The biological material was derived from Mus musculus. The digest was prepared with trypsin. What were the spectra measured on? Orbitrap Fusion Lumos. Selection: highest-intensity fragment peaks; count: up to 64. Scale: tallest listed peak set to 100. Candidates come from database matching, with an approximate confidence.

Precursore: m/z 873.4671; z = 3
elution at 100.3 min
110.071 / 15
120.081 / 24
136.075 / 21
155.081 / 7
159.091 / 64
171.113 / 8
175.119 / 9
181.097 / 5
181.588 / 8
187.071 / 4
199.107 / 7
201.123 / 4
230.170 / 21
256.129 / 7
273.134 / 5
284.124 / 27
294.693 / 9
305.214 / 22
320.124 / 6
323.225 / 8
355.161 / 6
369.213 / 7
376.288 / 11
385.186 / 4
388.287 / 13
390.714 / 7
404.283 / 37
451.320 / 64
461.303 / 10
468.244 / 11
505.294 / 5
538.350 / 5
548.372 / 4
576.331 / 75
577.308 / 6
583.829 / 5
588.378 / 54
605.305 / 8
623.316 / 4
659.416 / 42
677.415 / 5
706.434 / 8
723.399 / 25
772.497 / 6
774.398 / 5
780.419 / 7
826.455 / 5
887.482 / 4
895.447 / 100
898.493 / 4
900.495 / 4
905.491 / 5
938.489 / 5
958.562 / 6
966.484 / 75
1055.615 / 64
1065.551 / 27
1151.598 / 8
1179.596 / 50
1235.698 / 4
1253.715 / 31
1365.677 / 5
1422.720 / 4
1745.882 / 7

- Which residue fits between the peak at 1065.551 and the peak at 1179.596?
  That is a gap of 114.045, so it matches asparagine (N) (residue mass 114.043).

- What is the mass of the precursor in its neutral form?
  2617.379 Da, the result of (m/z minus 1.00728) times 3.

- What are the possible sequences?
  (tmtpro)-VGDFGDAVNWPTPGEIAHK(tmtpro) [99%]

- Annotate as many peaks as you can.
  110.071 immonium H, 120.081 immonium F, 155.081 int(PG), 159.091 immonium W, 171.113 int(AV), 181.097 int(PT-H2O), 187.071 int(DA), 199.107 int(PT), 256.129 int(TPG), 284.124 int(PGE), 294.693 y(2)++, 305.214 whole tag, 320.124 int(GDF), 376.288 a(1), 385.186 int(WPT), 404.283 b(1), 451.320 y(1), 461.303 b(2), 468.244 int(PGEIA), 576.331 b(3), 588.378 y(2), 605.305 int(PGEIAH), 659.416 y(3), 723.399 b(4), 772.497 y(4), 780.419 b(5), 895.447 b(6), 938.489 a(7), 958.562 y(6), 966.484 b(7), 1055.615 y(7), 1065.551 b(8), 1151.598 a(9), 1179.596 b(9), 1235.698 y(9)-H2O, 1253.715 y(9), 1365.677 b(10)

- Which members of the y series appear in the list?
  y1, y2, y3, y4, y6, y7 and y9.

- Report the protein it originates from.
  La-related protein 1 (Larp1, Q6ZQ58), residues 140 to 158.